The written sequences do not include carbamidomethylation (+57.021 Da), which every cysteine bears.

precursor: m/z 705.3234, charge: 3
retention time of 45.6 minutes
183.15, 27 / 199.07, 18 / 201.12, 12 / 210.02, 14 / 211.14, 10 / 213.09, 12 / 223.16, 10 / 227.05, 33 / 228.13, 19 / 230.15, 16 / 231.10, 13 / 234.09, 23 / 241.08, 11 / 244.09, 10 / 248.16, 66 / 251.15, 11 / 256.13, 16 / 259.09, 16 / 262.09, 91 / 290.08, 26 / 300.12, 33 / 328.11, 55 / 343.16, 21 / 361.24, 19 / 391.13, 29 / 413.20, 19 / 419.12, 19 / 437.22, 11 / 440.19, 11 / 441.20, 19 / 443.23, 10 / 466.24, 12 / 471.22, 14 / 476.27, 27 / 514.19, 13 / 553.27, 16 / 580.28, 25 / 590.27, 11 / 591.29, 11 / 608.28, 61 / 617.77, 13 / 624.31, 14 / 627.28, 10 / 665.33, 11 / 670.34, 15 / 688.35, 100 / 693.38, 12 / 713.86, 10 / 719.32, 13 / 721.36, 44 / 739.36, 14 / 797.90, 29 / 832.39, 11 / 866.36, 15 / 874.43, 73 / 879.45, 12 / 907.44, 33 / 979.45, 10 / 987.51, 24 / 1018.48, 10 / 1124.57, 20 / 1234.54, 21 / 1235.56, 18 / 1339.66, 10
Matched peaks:
mz,ion
248.16,y2 +TK
361.24,y3 +I
476.27,y4 +D
591.29,y5 +D
688.35,y6 +P
874.43,y7 +W
987.51,y8 +I
1124.57,y9 +H
1339.66,y12 +SGA
670.34,y12^2+
713.86,y13^2+ +S
797.90,y15^2+ +PA
262.09,b2 +TC
391.13,b3 +E
230.15,y2-H2O
234.09,a2
256.13,int PAS
328.11,int PDD
343.16,int PASS
419.12,int CEE
441.20,int PDDI
471.22,int PASSGA
514.19,int WPDD
Proposed peptide: TCEEPASSGAHIWPDDITK
How sure: 99%
PTMs: only the fixed ones
Molecular formula: C90H136N24O33S
Monoisotopic mass: 2112.9422 Da
Share of listed intensity explained: 50%
Bonds covered: 13 of 18
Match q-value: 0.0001
From protein: Inactive rhomboid protein 2 (RHBDF2, Q6PJF5)
Species: Homo sapiens
Precursor neutral mass: 2112.948 Da
Residues whose order the peaks leave open: T1-C2, P5-A6, S8-A10, T18-K19

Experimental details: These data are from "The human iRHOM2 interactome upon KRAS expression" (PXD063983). Material from Homo sapiens was analysed. The sample: material: cells (anti-HA immunoprecipitate); genotype: HA-iRhom2 wild type; treatment: GFP control; medium: DMEM high glucose with 10% FBS; extract: anti-HA pull-down, on-bead tryptic digest. The peptides result from digestion with trypsin. Instrument = Q Exactive; fragmentation = HCD.